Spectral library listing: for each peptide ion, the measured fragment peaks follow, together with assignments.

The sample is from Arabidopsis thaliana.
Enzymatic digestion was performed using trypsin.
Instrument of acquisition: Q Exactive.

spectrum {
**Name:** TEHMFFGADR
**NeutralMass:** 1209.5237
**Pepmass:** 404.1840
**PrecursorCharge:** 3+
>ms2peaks
  120.082|100 <immonium F>
  127.088|7
  129.103|11
  130.088|5
  131.082|1
  136.077|6
  143.119|2
  145.098|28
  147.114|11
  155.082|8
  158.093|6 <y1-17>
  159.077|2
  169.063|2
  173.093|12
  173.130|2
  175.120|28 <y1>
  177.103|2
  183.151|11
  185.166|1
  200.141|2
  201.125|1
  211.145|8
  212.103|5
  218.151|21
  249.101|6 <internal-EH-18>
  267.110|5 <internal-EH>
  269.108|7 <internal-HM>
  273.122|6 <y2-17>
  282.183|7
  288.684|2
  290.148|7 <y2>
  302.152|6
  309.641|3
  331.235|2
  350.149|2 <b3-18>
  361.184|10 <y3>
  368.159|26 <b3>
  383.169|2
  398.160|2
  401.179|3 <y4-17>
  414.275|3
  415.732|2
  416.242|2
  418.206|53 <y4>
  428.290|32
  429.293|37
  458.281|2
  459.281|3
  470.206|6
  486.276|2
  487.279|2
  499.202|11 <b4>
  529.312|3
  553.584|2
  565.274|12 <y5>
  576.365|8
  618.271|2 <a5>
  632.385|9
  633.382|43
  646.269|3 <b5>
  712.347|6 <y6>
  733.405|3
  734.430|7
  843.387|2 <y7>
}
Estimated confidence: very strong, 99%